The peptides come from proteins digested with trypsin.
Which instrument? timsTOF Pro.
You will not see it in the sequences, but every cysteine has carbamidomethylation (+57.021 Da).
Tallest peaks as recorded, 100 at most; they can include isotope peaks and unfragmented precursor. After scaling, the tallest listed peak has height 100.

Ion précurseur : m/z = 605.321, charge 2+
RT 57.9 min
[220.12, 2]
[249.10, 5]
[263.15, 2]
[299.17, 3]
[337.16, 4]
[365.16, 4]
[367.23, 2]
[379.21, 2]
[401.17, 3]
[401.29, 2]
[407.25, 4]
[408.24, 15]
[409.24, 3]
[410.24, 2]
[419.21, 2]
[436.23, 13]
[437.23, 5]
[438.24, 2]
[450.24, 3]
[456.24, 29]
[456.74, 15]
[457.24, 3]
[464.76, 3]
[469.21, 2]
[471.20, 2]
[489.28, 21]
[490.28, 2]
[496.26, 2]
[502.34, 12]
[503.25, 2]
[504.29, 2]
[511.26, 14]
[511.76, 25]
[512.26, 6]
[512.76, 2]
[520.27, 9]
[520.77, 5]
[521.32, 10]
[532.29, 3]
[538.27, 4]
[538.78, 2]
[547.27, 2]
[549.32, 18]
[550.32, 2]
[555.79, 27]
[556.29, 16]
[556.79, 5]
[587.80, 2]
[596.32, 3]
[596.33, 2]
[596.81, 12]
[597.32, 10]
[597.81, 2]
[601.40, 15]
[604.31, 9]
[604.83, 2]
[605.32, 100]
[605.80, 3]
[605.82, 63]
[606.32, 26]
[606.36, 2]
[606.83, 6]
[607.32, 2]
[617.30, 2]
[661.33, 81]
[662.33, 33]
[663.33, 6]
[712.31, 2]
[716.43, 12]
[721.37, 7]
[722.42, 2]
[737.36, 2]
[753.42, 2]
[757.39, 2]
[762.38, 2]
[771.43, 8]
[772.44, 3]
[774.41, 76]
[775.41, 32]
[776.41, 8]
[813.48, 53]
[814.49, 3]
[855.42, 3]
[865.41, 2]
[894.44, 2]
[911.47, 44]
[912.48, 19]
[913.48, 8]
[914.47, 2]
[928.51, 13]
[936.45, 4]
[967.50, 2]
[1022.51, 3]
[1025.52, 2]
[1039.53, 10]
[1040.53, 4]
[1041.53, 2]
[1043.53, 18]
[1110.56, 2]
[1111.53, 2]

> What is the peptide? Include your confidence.
VAQHLGDNTVR, 99%

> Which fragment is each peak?
m/z 299.17: b3
m/z 337.16: int(AQH)
m/z 379.21: int(QHL)
m/z 408.24: a4
m/z 409.24: a4 isotope
m/z 419.21: b4-NH3
m/z 436.23: b4
m/z 437.23: b4 isotope
m/z 438.24: b4 2nd isotope
m/z 450.24: int(AQHL)
m/z 456.24: y8^2+
m/z 456.74: y8^2+ isotope
m/z 457.24: y8^2+ 2nd isotope
m/z 489.28: y4
m/z 490.28: y4 isotope
m/z 511.26: y9-H2O^2+
m/z 511.76: y9-NH3^2+
m/z 512.26: y9-NH3^2+ isotope
m/z 512.76: y9-NH3^2+ 2nd isotope
m/z 520.27: y9^2+
m/z 520.77: y9^2+ isotope
m/z 521.32: a5
m/z 532.29: b5-NH3
m/z 547.27: y10-NH3^2+
m/z 549.32: b5
m/z 550.32: b5 isotope
m/z 555.79: y10^2+
m/z 556.29: y10^2+ isotope
m/z 596.32: precursor-H2O^2+
m/z 596.81: precursor-NH3^2+
m/z 597.32: precursor-NH3^2+ isotope
m/z 597.81: precursor-NH3^2+ 2nd isotope
m/z 605.32: precursor^2+
m/z 605.82: precursor^2+ isotope
m/z 606.32: precursor^2+ 2nd isotope
m/z 606.83: precursor^2+ 3rd isotope
m/z 661.33: y6
m/z 662.33: y6 isotope
m/z 663.33: y6 2nd isotope
m/z 721.37: b7
m/z 757.39: y7-NH3
m/z 774.41: y7
m/z 775.41: y7 isotope
m/z 776.41: y7 2nd isotope
m/z 894.44: y8-NH3
m/z 911.47: y8
m/z 912.48: y8 isotope
m/z 913.48: y8 2nd isotope
m/z 936.45: b9
m/z 1022.51: y9-NH3
m/z 1039.53: y9
m/z 1040.53: y9 isotope
m/z 1041.53: y9 2nd isotope
m/z 1110.56: y10

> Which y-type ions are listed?
y4, y6, y7, y8, y9 and y10.